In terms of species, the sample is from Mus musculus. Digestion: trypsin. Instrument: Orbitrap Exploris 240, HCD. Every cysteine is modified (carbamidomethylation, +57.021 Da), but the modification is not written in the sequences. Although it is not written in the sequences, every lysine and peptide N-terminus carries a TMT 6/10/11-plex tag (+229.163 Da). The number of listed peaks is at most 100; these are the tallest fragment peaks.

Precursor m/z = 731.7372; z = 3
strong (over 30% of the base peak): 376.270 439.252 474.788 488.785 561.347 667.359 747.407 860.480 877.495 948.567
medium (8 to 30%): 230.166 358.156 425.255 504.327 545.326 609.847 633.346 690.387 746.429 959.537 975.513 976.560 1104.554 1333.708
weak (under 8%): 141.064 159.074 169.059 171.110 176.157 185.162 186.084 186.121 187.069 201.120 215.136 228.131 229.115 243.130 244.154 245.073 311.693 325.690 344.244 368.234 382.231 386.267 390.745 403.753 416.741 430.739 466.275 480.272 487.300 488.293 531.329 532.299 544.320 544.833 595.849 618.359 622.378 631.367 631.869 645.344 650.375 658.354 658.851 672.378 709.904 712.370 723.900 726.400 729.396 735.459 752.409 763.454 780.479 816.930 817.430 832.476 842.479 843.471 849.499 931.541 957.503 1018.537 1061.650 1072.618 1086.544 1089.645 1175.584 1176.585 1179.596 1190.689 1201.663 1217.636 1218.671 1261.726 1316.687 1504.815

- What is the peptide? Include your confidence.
  1. RYTLNVLEDLGEGQK: 0.99

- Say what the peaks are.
  159.074 is internal GE-CO, 169.059 is internal GE-H2O, 171.110 is internal LG, 186.084 is internal GQ, 187.069 is internal GE, 201.120 is internal DL-CO, 215.136 is internal TL, 228.131 is internal LN, 229.115 is internal DL, 230.166 is cleaved tag, 243.130 is internal LE, 244.154 is y2-NH3(2+), 245.073 is internal ED, 325.690 is b3(2+), 358.156 is internal LED, 376.270 is y1, 382.231 is b4(2+), 386.267 is b1, 430.739 is b5-NH3(2+), 439.252 is b5(2+), 480.272 is b6-NH3(2+), 487.300 is y2-NH3, 488.785 is b6(2+), 504.327 is y2, 532.299 is b2-NH3, 544.320 is y3-NH3, 545.326 is b7(2+), 561.347 is y3, 609.847 is b8(2+), 622.378 is a3, 633.346 is b3-NH3, 650.375 is b3, 658.354 is b9-H2O(2+), 658.851 is b9-NH3(2+), 667.359 is b9(2+), 672.378 is y4-H2O, 690.387 is y4, 723.900 is b10(2+), 729.396 is y5-H2O, 735.459 is a4, 746.429 is b4-NH3, 747.407 is y5, 752.409 is b11(2+), 763.454 is b4, 816.930 is b12(2+), 817.430 is b12(2+) 13C, 842.479 is y6-H2O, 843.471 is y6-NH3, 849.499 is a5, 877.495 is b5, 948.567 is a6, 957.503 is y7-H2O, 959.537 is b6-NH3, 975.513 is y7, 976.560 is b6, 1061.650 is a7, 1072.618 is b7-NH3, 1086.544 is y8-H2O, 1089.645 is b7, 1104.554 is y8, 1201.663 is b8-NH3, 1217.636 is y9, 1316.687 is b9-NH3, 1333.708 is b9

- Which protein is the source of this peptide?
  Plastin-3 (Pls3, Q99K51), residues 504 to 518.

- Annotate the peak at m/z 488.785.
  That peak, m/z 488.785, is b6(2+): the first 6 residues (RYTLNV), charge 2+.